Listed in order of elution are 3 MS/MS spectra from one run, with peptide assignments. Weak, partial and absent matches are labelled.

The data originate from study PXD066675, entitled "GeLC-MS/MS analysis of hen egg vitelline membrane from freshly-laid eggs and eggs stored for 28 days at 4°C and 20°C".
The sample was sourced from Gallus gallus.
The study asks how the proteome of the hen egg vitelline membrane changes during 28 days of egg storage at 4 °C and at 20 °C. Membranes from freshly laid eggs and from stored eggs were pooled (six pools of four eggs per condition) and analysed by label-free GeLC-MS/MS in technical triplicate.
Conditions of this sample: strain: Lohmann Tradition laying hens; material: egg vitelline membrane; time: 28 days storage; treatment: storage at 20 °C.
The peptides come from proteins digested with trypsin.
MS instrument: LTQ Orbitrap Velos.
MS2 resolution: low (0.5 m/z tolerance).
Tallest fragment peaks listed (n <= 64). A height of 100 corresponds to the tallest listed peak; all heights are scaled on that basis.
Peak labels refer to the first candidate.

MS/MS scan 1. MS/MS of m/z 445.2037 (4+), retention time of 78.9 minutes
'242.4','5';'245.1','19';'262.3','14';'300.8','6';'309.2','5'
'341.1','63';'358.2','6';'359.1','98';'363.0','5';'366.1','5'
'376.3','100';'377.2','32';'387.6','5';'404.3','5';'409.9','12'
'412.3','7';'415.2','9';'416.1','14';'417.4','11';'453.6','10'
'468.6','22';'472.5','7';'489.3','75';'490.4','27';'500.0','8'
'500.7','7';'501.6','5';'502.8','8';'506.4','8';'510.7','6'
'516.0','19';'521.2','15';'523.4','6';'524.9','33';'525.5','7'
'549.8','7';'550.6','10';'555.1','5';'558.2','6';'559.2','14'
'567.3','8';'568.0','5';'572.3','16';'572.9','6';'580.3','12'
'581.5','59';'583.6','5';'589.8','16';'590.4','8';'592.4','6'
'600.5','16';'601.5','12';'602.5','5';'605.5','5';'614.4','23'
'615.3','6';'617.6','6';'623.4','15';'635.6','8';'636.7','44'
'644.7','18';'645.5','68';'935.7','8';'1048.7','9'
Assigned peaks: 262.3 [y2], 376.3 [y3], 489.3 [y4], 617.6 [y5], 589.8 [y10(2+)], 412.3 [b4], 468.6 [b9(2+)], 1048.7 [b10], 524.9 [b10(2+)], 581.5 [b11(2+)], 645.5 [b12(2+)], 516.0 [b10-18(2+)], 636.7 [b12-18(2+)], 245.1 [y2-17 or y4(2+)], 572.3 [a6 or b11-18(2+)], 600.5 [b6 or y5-17], 377.2 [y3 isotope], 490.4 [y4 isotope]
Rank 1: NTDGSTDYGILQINSR + an aluminium ion in place of three protons (+23.958 Da) (site open), probability 90%
Source protein: Lysozyme C (LYZ, P00698)
Neutral mass: 1776.786 Da

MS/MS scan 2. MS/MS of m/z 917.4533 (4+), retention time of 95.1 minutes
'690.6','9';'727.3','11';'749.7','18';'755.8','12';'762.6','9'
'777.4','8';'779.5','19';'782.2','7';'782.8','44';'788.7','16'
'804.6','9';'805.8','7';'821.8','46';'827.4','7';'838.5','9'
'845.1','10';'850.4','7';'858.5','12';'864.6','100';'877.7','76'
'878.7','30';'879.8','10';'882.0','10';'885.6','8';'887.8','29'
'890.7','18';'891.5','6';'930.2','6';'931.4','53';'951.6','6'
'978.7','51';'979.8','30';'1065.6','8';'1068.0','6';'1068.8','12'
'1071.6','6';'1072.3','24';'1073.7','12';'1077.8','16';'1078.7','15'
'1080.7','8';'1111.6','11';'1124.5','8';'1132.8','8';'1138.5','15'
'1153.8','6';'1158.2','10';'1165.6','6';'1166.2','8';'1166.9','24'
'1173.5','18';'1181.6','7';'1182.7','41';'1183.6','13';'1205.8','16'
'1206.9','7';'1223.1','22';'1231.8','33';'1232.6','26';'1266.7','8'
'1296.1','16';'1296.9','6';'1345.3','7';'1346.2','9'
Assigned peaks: 877.7 [y7], 978.7 [y8], 1077.8 [y9], 1205.8 [y10], 727.3 [b14(2+)], 1132.8 [b22(2+)], 755.8 [b22(3+)], 1231.8 [b24(2+)], 821.8 [b24(3+)], 1296.1 [b25(2+)], 1345.3 [b26(2+)], 762.6 [b15(2+) or y6-18], 878.7 [y7 isotope], 979.8 [y8 isotope], 1206.9 [y10 isotope]
Rank 1: HSSLNAAHN[Deamidated]TVTFAAGLHEC[Carbamidomethyl]GSVVQVTPDTLIYR, probability 30%; else HSSLN[Deamidated]AAHNTVTFAAGLHEC[Carbamidomethyl]GSVVQVTPDTLIYR, probability 25%; else other, probability 45%
Neutral mass: 3665.784 Da

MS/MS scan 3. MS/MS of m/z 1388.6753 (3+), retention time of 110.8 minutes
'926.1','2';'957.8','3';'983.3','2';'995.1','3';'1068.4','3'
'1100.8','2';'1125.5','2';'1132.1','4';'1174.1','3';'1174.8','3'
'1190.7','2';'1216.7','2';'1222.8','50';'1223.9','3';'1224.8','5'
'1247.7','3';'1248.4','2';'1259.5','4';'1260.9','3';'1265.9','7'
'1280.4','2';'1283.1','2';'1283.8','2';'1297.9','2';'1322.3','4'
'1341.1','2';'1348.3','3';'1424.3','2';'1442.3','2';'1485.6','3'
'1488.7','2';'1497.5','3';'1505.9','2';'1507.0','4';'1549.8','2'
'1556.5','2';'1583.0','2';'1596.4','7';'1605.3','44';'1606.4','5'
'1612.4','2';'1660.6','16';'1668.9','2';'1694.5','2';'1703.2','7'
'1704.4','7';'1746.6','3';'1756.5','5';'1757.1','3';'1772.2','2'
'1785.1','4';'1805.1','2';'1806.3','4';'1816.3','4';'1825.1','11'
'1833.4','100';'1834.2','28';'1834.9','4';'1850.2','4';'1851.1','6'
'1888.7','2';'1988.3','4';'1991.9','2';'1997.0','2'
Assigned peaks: 1507.0 [y13], 1850.2 [y16], 1174.1 [y20(2+)], 1283.1 [y22(2+)], 957.8 [b9], 1283.8 [b12], 1280.4 [b23(2+)], 1260.9 [y11-17], 1265.9 [b12-18], 1851.1 [y16 isotope]
Rank 1: LASTQPGC[Propionamide]QPTQTTDAFVLFHFPVTQC[Carbamidomethyl]GTTVQVIEDR, probability 25%; else other, probability 75%
Neutral mass: 4163.004 Da